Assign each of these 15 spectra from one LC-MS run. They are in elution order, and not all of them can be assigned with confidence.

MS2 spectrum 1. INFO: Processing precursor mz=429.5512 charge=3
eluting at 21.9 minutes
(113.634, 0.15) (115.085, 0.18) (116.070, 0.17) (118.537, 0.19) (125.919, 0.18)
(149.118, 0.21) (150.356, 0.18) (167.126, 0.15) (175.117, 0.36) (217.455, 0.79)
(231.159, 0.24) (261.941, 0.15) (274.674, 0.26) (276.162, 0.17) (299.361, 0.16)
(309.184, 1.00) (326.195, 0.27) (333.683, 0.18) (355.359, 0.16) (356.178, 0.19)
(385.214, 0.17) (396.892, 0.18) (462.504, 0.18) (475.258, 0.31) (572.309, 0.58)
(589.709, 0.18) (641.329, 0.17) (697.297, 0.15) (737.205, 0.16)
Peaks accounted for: 175.117: y1, 231.159: b1^2, 274.674: b2^2, 276.162: y2, 309.184: b3-H3PO4^2, 396.892: prec-H3PO4^3, 475.258: y4, 572.309: y5, 641.329: y6-H3PO4
Candidate peptides: {"(tmtpro)-RSS(ph)PAQTR": "probable, 95%"}
Precursor error: -11.4 ppm

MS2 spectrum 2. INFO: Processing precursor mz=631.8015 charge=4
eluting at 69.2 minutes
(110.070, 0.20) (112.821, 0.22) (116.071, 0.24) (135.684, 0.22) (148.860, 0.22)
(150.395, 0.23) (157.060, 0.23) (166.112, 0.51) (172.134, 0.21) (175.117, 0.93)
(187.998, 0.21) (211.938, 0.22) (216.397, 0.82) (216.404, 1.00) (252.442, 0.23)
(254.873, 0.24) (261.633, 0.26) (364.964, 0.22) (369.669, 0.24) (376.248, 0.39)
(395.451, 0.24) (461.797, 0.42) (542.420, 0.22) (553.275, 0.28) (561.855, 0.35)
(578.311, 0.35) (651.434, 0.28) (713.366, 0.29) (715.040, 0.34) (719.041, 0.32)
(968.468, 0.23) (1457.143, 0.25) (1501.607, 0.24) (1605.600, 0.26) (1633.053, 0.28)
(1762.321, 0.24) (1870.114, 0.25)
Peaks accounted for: 166.112: y2^2, 175.117: y1, 376.248: b1, 461.797: b3^2, 561.855: b5^2
Candidate peptides: {"(tmtpro)-ANK(tmtpro)ISYQS(ph)S(ph)STEERR": "unlikely, 10%", "(tmtpro)-ANK(tmtpro)ISY(ph)QSS(ph)STEERR": "unlikely, 10%", "(tmtpro)-ANK(tmtpro)ISY(ph)QS(ph)SSTEERR": "unlikely, 10%", "(tmtpro)-ANK(tmtpro)ISY(ph)QSSS(ph)TEERR": "unlikely, 10%"}
These differ only in where the modification sits.

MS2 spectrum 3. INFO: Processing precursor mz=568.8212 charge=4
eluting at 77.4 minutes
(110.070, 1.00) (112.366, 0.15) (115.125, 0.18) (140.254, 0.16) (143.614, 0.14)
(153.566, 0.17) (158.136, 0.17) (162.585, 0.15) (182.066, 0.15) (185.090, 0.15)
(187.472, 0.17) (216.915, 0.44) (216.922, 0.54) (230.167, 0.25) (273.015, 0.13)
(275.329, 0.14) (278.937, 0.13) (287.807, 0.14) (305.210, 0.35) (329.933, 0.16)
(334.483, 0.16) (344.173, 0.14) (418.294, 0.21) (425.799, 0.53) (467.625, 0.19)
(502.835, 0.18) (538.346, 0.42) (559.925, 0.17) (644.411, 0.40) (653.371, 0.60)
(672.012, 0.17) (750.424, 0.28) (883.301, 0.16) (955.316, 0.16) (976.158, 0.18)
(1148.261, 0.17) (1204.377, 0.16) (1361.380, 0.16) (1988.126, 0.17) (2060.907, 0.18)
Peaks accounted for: 110.070: immonium H, 305.210: cleaved tag, 418.294: b1, 425.799: b2^2, 538.346: y2, 644.411: b7-H3PO4^2, 653.371: y3, 750.424: y4
Candidate peptides: {"(tmtpro)-IK(tmtpro)PTIS(ph)GHPDSK(tmtpro)": "possible, 60%", "(tmtpro)-IK(tmtpro)PT(ph)ISGHPDSK(tmtpro)": "possible, 40%"}
These differ only in where the modification sits.
From protein: Sperm acrosome developmental regulator (SPACDR, Q8IZ16)
Organism: Homo sapiens

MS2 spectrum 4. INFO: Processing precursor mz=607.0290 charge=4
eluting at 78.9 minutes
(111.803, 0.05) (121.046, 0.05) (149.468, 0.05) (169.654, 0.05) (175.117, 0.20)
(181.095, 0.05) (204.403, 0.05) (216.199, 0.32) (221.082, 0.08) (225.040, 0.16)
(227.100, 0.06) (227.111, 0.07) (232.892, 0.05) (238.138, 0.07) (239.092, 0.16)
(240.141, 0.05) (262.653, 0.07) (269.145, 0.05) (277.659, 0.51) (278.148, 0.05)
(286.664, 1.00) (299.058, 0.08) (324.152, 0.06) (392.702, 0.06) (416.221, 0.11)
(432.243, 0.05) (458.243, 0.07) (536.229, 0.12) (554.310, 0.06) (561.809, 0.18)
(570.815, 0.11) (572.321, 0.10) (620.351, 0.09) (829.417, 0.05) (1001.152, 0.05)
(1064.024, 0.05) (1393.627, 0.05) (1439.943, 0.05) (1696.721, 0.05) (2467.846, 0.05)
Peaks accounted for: 175.117: y1, 227.100: internal PE, 238.138: y4^2, 277.659: y5-H2O^2, 278.148: y5-NH3^2, 286.664: y5^2, 324.152: internal PPE, 392.702: y7^2, 458.243: y4-NH3, 536.229: internal PPEPD, 554.310: y5-H2O, 572.321: y5, 620.351: b3
Candidate peptides: {"(tmtpro)-SLDS(ph)RPPT(ph)PPEPDPGSRR": "probable, 85%"}
Precursor error: -12.0 ppm
From protein: Cytosolic 5'-nucleotidase 1B (NT5C1B, Q96P26)
Organism: Homo sapiens

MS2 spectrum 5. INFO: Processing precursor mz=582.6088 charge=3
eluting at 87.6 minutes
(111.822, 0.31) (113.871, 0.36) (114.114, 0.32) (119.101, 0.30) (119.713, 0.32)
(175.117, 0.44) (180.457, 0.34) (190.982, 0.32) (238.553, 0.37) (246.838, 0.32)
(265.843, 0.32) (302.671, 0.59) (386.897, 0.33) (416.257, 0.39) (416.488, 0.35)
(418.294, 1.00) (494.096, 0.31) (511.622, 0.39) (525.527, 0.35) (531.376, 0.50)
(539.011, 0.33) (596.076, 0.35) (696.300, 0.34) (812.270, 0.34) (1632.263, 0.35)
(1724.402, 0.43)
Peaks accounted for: 175.117: y1, 416.257: y3, 418.294: b1, 531.376: b2
Candidate peptides: {"(tmtpro)-LIQAS(ph)EHS(ph)LQR": "probable, 90%"}
Precursor error: -10.8 ppm
From protein: Spermatogenesis-associated protein 32 (SPATA32, Q96LK8)
Organism: Homo sapiens

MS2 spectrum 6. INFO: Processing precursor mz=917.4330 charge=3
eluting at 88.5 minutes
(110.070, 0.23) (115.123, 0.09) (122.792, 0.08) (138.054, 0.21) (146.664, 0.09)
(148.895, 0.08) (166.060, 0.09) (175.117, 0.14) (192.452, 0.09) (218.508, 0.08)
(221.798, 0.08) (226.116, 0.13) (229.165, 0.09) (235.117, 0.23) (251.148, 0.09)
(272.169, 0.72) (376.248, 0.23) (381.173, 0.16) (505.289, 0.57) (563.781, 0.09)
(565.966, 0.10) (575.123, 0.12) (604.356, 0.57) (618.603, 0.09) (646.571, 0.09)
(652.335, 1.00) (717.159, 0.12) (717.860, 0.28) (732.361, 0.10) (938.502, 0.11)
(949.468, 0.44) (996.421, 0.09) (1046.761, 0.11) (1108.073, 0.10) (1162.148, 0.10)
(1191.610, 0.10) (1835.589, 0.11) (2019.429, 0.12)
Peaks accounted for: 110.070: immonium H, 175.117: y1, 226.116: internal QP, 235.117: internal PH, 251.148: internal HL, 272.169: y2, 376.248: b1, 381.173: internal EPPG, 505.289: b2, 604.356: b3, 652.335: y6, 949.468: y9
Candidate peptides: {"(tmtpro)-AEVPGATGGDS(ph)PHLQPAEPPGEPR": "possible, 60%", "(tmtpro)-AEVPGAT(ph)GGDSPHLQPAEPPGEPR": "unlikely, 30%"}
These differ only in where the modification sits.
From protein: Myelin expression factor 2 (MYEF2, Q9P2K5)
Organism: Homo sapiens

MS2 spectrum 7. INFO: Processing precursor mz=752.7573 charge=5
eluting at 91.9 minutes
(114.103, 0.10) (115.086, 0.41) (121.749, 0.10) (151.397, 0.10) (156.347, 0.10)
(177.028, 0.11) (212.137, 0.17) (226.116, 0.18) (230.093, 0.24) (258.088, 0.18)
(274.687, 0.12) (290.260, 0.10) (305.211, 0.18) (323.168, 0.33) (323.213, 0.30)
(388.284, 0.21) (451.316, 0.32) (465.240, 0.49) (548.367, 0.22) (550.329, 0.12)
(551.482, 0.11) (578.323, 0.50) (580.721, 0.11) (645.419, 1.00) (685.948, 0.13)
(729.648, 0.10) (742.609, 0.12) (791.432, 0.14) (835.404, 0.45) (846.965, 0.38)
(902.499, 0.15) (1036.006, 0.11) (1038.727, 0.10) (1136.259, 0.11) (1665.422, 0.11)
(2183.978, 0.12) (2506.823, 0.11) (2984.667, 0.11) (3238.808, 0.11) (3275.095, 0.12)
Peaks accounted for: 226.116: internal PQ, 230.093: internal PC(cam)-CO, 258.088: internal PC(cam), 274.687: y2^2, 305.211: cleaved tag, 323.168: internal PPQ, 323.213: y3^2, 451.316: y1, 465.240: b1, 548.367: y2, 550.329: a2, 578.323: b2, 645.419: y3, 791.432: internal PC(cam)TK(tmtpro), 835.404: b4, 846.965: y9^2, 902.499: y5
Candidate peptides: {"(tmtpro)-C(cam)LPC(cam)PSQS(ph)PSSC(cam)PPQPC(cam)TK(tmtpro)PC(cam)PPK(tmtpro)": "possible, 50%", "(tmtpro)-C(cam)LPC(cam)PS(ph)QSPSSC(cam)PPQPC(cam)TK(tmtpro)PC(cam)PPK(tmtpro)": "unlikely, 15%", "(tmtpro)-C(cam)LPC(cam)PSQSPSS(ph)C(cam)PPQPC(cam)TK(tmtpro)PC(cam)PPK(tmtpro)": "unlikely, 10%", "(tmtpro)-C(cam)LPC(cam)PSQSPS(ph)SC(cam)PPQPC(cam)TK(tmtpro)PC(cam)PPK(tmtpro)": "unlikely, 10%"}
These differ only in where the modification sits.
From protein: Late cornified envelope-like proline-rich protein 1 (LELP1, Q5T871)
Organism: Homo sapiens

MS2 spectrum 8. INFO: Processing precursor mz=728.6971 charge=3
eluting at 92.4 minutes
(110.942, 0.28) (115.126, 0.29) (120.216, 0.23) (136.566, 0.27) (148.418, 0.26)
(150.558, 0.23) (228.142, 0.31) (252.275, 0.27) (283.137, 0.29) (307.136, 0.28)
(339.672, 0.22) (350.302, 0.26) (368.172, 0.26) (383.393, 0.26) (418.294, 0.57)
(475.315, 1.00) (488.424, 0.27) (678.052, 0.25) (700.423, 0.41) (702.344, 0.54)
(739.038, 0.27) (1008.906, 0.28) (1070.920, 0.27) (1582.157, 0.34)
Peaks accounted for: 418.294: b1, 475.315: b2, 700.423: b4, 702.344: y7
Candidate peptides: {"(tmtpro)-IGPQQS(ph)ISTSVGPSASQR": "unlikely, 20%", "(tmtpro)-IGPQQSISTS(ph)VGPSASQR": "unlikely, 15%", "(tmtpro)-IGPQQSIS(ph)TSVGPSASQR": "unlikely, 15%", "(tmtpro)-IGPQQSIST(ph)SVGPSASQR": "unlikely, 10%"}
These differ only in where the modification sits.

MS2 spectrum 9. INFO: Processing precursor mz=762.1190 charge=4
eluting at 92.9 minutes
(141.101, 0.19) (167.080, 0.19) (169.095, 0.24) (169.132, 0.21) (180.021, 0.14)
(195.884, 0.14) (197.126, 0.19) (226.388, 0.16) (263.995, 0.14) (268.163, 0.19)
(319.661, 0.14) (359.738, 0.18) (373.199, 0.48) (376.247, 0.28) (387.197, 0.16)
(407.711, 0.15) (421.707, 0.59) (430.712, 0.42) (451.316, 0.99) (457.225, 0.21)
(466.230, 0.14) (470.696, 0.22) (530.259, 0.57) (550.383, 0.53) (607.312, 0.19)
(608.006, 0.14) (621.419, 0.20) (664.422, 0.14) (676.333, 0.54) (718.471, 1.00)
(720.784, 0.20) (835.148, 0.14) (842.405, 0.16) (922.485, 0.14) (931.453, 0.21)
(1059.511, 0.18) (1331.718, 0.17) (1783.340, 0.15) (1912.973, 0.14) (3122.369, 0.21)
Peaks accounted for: 141.101: internal PA-CO, 169.095: internal PA, 169.132: internal PV-CO, 197.126: internal PV, 268.163: internal PVA, 359.738: y4^2, 376.247: b1, 451.316: y1, 550.383: y2, 607.312: b3, 621.419: y3, 676.333: b4-H3PO4, 718.471: y4, 931.453: b7-H3PO4, 1059.511: b8-H3PO4
Candidate peptides: {"(tmtpro)-AC(cam)AS(ph)PSAQVEGSPVAGSDGSQPAVK(tmtpro)": "probable, 90%"}
Precursor error: -9.9 ppm
From protein: Leucine-rich repeat and WD repeat-containing protein 1 (LRWD1, Q9UFC0)
Organism: Homo sapiens

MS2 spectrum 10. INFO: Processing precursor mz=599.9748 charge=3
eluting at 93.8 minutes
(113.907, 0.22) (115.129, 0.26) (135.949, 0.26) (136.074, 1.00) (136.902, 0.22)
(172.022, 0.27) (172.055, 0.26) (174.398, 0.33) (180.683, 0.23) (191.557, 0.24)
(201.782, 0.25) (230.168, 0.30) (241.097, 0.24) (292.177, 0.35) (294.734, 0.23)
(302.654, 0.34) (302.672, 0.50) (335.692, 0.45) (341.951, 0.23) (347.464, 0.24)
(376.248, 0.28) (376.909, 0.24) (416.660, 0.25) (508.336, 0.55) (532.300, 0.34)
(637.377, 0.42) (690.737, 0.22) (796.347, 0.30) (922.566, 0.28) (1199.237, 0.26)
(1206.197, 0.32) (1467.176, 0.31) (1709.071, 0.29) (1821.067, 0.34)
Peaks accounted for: 136.074: immonium Y, 376.248: b1, 508.336: y2, 532.300: b3-H3PO4, 637.377: y3, 796.347: b5-H2O
Candidate peptides: {"(tmtpro)-ASS(ph)PSYLAEGK(tmtpro)": "likely, 70%", "(tmtpro)-AS(ph)SPSYLAEGK(tmtpro)": "unlikely, 15%"}
These differ only in where the modification sits.
From protein: IQ domain-containing protein N (IQCN, Q9H0B3)
Organism: Homo sapiens

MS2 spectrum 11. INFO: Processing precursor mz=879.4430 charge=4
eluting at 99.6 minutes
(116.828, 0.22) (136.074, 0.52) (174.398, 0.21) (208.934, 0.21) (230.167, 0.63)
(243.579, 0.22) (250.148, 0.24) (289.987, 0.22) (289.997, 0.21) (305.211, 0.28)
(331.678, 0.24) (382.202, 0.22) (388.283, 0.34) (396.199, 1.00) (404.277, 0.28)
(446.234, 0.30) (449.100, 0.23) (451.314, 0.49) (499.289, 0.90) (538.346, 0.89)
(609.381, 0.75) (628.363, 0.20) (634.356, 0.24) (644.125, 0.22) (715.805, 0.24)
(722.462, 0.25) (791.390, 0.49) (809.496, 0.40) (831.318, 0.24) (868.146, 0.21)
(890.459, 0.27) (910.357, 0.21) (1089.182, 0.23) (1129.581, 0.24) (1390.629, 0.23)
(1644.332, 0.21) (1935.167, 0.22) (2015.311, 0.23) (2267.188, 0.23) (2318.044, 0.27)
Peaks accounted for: 136.074: immonium Y, 250.148: b2^2, 305.211: cleaved tag, 331.678: b3^2, 396.199: b4^2, 451.314: y1, 499.289: b2, 538.346: y2, 609.381: y3, 634.356: a3, 722.462: y4, 791.390: b4, 809.496: y5, 890.459: b5
Candidate peptides: {"(tmtpro)-GHYEVTGS(ph)DDETGK(tmtpro)LQGSGVSLASK(tmtpro)": "unlikely, 30%", "(tmtpro)-GHYEVTGSDDETGK(tmtpro)LQGS(ph)GVSLASK(tmtpro)": "unlikely, 25%", "(tmtpro)-GHYEVT(ph)GSDDETGK(tmtpro)LQGSGVSLASK(tmtpro)": "unlikely, 20%", "(tmtpro)-GHYEVTGSDDET(ph)GK(tmtpro)LQGSGVSLASK(tmtpro)": "unlikely, 15%"}
These differ only in where the modification sits.
From protein: Neuroblast differentiation-associated protein AHNAK (AHNAK, Q09666)
Organism: Homo sapiens

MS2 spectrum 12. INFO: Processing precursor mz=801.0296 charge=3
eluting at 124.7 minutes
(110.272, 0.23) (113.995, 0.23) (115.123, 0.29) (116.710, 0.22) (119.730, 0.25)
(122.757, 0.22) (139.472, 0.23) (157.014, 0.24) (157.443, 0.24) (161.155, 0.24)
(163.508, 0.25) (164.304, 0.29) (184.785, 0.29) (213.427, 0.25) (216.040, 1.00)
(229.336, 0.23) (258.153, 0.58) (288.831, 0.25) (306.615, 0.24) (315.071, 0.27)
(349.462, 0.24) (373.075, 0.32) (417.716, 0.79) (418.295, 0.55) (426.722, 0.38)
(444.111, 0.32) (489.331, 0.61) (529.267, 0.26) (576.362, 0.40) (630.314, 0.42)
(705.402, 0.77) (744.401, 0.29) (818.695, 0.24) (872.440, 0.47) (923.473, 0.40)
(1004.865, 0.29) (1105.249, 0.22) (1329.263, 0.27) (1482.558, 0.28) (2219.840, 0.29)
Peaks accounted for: 258.153: y2-CH4SO, 418.295: b1, 489.331: b2, 529.267: y5-CH4SO, 576.362: b3, 705.402: b4, 923.473: b6
Candidate peptides: {"(tmtpro)-IASEM(ox)AYEAVELT(ph)AAEM(ox)R": "likely, 65%", "(tmtpro)-IASEM(ox)AY(ph)EAVELTAAEM(ox)R": "unlikely, 25%"}
These differ only in where the modification sits.
From protein: A-kinase anchor protein 4 (AKAP4, Q5JQC9)
Organism: Homo sapiens

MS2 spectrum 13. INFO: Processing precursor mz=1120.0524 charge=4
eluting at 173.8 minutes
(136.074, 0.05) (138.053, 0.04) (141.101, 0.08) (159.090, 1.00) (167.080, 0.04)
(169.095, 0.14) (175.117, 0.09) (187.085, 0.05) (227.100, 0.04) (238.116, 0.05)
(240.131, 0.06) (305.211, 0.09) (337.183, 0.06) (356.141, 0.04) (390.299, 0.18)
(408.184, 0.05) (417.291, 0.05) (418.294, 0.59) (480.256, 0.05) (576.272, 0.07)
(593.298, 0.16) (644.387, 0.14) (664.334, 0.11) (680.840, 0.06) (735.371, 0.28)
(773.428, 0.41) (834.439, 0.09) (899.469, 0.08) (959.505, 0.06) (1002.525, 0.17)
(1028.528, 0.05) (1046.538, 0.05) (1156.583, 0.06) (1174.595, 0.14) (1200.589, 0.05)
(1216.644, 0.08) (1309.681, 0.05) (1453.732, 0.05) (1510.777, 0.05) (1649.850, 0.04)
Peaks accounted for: 136.074: immonium Y, 141.101: internal PA-CO, 159.090: immonium W, 169.095: internal PA, 175.117: y1, 227.100: internal PE, 240.131: internal PAA, 305.211: cleaved tag, 337.183: internal PPAA, 356.141: internal PEE, 390.299: a1, 408.184: y3-NH3, 418.294: b1, 576.272: y5-NH3, 593.298: y5, 644.387: b3, 664.334: y6, 735.371: y7, 773.428: b4, 834.439: y8, 959.505: b5, 1002.525: y10, 1028.528: b6-H2O, 1046.538: b6, 1156.583: b7-H2O, 1174.595: b7, 1200.589: y12-H3PO4, 1216.644: y24-H3PO4^2, 1309.681: y25-H3PO4^2, 1453.732: b23-H2O^2, 1649.850: y17-H3PO4
Candidate peptides: {"(tmtpro)-LPEEWSQWLGGSSWPGYVRPLPPAAIES(ph)PAVAAPAYSR": "probable, 90%"}
Precursor error: -10.3 ppm
From protein: Heat shock protein beta-1 (HSPB1, P04792)
Organism: Homo sapiens

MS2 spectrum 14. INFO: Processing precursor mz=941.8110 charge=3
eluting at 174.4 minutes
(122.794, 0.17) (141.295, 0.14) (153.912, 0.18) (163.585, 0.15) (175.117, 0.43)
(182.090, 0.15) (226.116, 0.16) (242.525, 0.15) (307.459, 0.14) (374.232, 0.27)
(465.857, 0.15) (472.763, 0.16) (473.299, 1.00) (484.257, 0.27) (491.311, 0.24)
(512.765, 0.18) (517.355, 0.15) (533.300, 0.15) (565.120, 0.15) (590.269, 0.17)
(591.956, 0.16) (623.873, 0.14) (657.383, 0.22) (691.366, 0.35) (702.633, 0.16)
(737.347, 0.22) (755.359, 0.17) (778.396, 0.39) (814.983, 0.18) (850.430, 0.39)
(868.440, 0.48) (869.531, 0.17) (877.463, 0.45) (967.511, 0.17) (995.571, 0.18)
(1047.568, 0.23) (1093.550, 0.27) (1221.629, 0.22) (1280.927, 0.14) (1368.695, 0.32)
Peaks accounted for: 175.117: y1, 473.299: b2-H3PO4, 533.300: y5, 657.383: b4-H3PO4, 691.366: y7, 737.347: b4-H2O, 755.359: b4, 778.396: y8, 850.430: b5-H2O, 868.440: b5, 869.531: b6-H3PO4, 877.463: y9, 967.511: b6, 1047.568: y11, 1093.550: b8-H2O, 1221.629: y13, 1368.695: y14
Candidate peptides: {"(tmtpro)-S(ph)VPSLVGSVSSAFSSGLVSGTSSALR": "probable, 85%"}
Precursor error: -9.8 ppm
From protein: Testis-expressed protein 44 (TEX44, Q53QW1)
Organism: Homo sapiens

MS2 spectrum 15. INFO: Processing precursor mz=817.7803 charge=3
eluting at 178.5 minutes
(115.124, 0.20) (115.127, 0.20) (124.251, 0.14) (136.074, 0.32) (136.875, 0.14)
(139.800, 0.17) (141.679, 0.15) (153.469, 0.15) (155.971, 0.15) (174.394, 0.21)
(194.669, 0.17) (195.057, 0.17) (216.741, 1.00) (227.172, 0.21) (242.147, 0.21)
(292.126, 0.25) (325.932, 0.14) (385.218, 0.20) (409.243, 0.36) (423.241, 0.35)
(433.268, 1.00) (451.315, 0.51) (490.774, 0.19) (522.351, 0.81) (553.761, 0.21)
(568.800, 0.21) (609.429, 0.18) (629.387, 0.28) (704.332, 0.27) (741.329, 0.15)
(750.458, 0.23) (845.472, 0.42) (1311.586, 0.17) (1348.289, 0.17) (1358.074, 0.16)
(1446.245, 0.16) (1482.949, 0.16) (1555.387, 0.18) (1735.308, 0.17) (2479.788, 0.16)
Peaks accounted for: 136.074: immonium Y, 433.268: b1, 451.315: y1, 522.351: y2, 629.387: b3, 750.458: y4, 845.472: b5-H3PO4
Candidate peptides: {"(tmtpro)-QPVS(ph)FYQLLLQEVAK(tmtpro)": "probable, 90%"}
Precursor error: -11.4 ppm
From protein: Fibronectin type III domain-containing protein 8 (FNDC8, Q8TC99)
Organism: Homo sapiens

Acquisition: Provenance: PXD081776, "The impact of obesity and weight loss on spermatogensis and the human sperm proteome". The sample was sourced from Homo sapiens. The proteins underwent trypsin digestion. For these measurements the instrument was Q Exactive and fragmentation was done by HCD.